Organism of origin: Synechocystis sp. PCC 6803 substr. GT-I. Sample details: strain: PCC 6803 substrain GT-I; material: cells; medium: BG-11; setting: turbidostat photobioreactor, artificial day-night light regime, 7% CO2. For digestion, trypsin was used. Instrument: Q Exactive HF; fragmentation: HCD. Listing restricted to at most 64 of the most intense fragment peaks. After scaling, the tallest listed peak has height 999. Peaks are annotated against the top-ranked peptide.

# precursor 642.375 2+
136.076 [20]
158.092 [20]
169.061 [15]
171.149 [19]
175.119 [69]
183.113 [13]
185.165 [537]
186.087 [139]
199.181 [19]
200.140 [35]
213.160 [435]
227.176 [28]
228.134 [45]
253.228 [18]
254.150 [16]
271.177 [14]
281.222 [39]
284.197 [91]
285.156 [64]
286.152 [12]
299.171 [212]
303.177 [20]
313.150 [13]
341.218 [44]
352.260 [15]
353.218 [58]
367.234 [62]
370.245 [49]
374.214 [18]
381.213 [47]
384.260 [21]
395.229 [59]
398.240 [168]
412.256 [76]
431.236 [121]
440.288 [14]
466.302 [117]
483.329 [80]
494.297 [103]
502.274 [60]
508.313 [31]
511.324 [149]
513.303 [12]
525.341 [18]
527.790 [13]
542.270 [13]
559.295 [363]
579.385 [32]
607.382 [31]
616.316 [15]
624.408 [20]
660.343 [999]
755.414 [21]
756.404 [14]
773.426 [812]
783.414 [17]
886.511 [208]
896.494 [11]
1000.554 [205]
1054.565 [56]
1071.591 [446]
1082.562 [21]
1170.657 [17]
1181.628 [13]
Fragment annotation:
175.119 y1 +R
303.177 y2 +Q
374.214 y3 +A
431.236 y4 +G
502.274 y5 +A
559.295 y6 +G
660.343 y7 +T
773.426 y8 +I
886.511 y9 +L
1000.554 y10 +N
1071.591 y11 +A
1170.657 y12 +V
213.160 b2 +LV
284.197 b3 +A
398.240 b4 +N
511.324 b5 +L
624.408 b6 +I
158.092 y1-NH3
286.152 y2-NH3
542.270 y6-NH3
755.414 y8-H2O
756.404 y8-NH3
1054.565 y11-NH3
527.790 y11-NH3++
381.213 b4-NH3
494.297 b5-NH3
607.382 b6-NH3
185.165 a2
370.245 a4
483.329 a5
186.087 internal AN
199.181 internal LI-CO
200.140 internal NL-CO
227.176 internal LI
228.134 internal NL
285.156 internal VAN
299.171 internal ANL
341.218 internal NLI
412.256 internal ANLI
What it could be:
1) LVANLITGAGAQR: confident
Elemental formula: C55H98N18O17; Explained intensity: 90%; Precursor neutral mass: 1282.735 Da; Residues whose order the peaks leave open: none